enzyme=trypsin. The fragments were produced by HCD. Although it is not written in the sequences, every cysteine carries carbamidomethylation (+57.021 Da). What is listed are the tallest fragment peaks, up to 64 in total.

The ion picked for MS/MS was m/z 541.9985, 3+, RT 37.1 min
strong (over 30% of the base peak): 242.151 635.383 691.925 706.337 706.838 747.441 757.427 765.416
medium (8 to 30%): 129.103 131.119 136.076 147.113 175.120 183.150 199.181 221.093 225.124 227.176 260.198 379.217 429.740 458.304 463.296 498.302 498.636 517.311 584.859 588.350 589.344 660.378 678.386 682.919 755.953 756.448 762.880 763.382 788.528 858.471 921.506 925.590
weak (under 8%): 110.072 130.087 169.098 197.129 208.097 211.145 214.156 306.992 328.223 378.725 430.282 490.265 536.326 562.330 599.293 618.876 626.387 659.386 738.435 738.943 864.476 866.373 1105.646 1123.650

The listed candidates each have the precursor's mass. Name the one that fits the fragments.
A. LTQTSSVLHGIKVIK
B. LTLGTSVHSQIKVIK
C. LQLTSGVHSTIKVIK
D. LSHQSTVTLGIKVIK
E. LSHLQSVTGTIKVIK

Selected: C, LQLTSGVHSTIKVIK. Matches among the b and y ions: 3 for A, 4 for B, 10 for C, 3 for D and 5 for E.

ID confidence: 99%
Marked peaks: [(110.072, "Imm-H"), (129.103, "y1-H2O"), (130.087, "y1-NH3"), (147.113, "y1"), (214.156, "a2"), (225.124, "b2-NH3"), (242.151, "b2"), (260.198, "y2"), (463.296, "y8^2"), (536.326, "parent-NH3^3"), (584.859, "y11^2"), (635.383, "y12^2"), (682.919, "y13-H2O^2"), (691.925, "y13^2"), (747.441, "y14-NH3^2"), (755.953, "y14^2"), (756.448, "y14^2+i"), (788.528, "y7"), (925.590, "y8")]